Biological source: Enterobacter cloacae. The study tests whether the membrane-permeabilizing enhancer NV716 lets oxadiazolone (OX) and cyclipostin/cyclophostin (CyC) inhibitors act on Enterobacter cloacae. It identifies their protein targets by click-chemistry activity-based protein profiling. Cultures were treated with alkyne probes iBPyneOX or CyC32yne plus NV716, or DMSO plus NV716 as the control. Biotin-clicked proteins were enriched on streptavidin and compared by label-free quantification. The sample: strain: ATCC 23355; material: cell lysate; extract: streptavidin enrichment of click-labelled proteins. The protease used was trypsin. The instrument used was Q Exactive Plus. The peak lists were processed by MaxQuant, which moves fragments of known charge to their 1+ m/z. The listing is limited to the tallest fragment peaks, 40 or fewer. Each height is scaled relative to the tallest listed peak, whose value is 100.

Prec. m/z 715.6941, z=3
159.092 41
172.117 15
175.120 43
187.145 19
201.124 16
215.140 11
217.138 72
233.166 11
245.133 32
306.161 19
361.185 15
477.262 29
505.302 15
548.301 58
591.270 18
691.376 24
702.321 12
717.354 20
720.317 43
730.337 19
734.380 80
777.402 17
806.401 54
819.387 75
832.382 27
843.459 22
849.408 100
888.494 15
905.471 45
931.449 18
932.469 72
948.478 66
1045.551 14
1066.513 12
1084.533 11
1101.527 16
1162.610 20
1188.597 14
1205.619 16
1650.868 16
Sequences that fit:
- MQDEILLEQILVETEGER 90%
Calculated mass: 2144.0671 Da
Mass error: -3.1 ppm
Explained intensity: 24%
Bond coverage: 8 of 17
Peak labels: {"y1+": 175.120, "y3+": 361.185, "y5+": 591.270, "y6+": 720.317, "y7+": 819.387, "y8+": 932.469, "y9+": 1045.551, "b6+": 730.337}